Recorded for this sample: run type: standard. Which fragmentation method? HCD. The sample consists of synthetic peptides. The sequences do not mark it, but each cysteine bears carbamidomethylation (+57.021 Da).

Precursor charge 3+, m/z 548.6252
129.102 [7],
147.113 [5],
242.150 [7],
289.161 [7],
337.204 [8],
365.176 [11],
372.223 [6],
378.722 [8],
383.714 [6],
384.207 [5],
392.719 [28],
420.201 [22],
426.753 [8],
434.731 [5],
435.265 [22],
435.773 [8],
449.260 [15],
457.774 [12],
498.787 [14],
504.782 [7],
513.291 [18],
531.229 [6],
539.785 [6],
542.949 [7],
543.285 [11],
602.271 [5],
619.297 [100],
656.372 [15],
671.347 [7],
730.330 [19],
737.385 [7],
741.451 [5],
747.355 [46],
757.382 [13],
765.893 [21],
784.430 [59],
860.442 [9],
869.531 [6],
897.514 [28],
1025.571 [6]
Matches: {"LGSRLEQLQAQMNR": "firm, 99%"}
Precursor mass error: -2.2 ppm
Precursor neutral mass: 1642.854 Da
Residues the ladder does not order: S3-E6, A10-Q11, N13-R14
What each peak is: 619.297 (y5), 784.430 (b7), 747.355 (y6), 897.514 (b8), 392.719 (b7 2+), 420.201 (y3), 765.893 (y13 2+), 730.330 (y6-NH3), 513.291 (b9 2+), 449.260 (b8 2+), 656.372 (b6), 757.382 (y13-NH3 2+), 543.285 (precursor-NH3 3+ 13C), 860.442 (y7), 289.161 (y2), 542.949 (precursor-NH3 3+), 737.385 (y12 2+), 242.150 (int. QL), 1025.571 (b9), 383.714 (b7-H2O 2+), 531.229 (y4-NH3), 384.207 (b7-NH3 2+), 602.271 (y5-NH3)